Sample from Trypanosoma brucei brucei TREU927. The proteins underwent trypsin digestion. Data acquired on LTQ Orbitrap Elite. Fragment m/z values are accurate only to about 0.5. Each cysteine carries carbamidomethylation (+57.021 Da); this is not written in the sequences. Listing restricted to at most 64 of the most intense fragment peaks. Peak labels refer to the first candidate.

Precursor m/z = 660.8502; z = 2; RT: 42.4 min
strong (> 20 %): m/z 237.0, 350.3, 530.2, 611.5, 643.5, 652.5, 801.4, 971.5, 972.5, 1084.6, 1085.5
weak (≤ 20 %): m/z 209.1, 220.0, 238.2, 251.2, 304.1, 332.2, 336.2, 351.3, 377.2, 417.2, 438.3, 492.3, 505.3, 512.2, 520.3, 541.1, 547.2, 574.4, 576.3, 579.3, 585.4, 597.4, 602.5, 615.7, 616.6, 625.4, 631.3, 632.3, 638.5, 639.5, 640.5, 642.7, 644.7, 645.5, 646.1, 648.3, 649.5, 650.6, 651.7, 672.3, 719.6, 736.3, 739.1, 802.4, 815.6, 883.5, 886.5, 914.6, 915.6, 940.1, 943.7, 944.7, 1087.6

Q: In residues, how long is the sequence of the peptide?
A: Residue count: 12.

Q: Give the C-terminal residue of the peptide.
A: K (lysine).

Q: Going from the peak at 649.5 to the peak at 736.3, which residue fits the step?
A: The residue mass of serine (S) is 87.0, which matches the gap of 86.8.

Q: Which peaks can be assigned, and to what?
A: y4 at 438.3, y5 +F at 585.4, y6 +S at 672.3, y7 +E at 801.4, y8 +L at 914.6, y9 +G at 971.5, y10 +L at 1084.6, y11^2 +H at 611.5, b2 +VH at 237.0, b3 +L at 350.3, b5 +GL at 520.3, b6 +E at 649.5, b7 +S at 736.3, b8 +F at 883.5, b10 +GF at 1087.6, b3-H2O at 332.2, b6-H2O at 631.3, a2 at 209.1, a5 at 492.3, parent-H2O^2 at 651.7, b3 M+1 at 351.3, y7 M+1 at 802.4, y8 M+1 at 915.6, y9 M+1 at 972.5, y10 M+1 at 1085.5

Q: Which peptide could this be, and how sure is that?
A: VHLGLESFGFSK
Conf.: 99%
Next best: none

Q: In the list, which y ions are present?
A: y4, y5, y6, y7, y8, y9, y10 and y11.

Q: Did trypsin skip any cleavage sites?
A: No missed sites.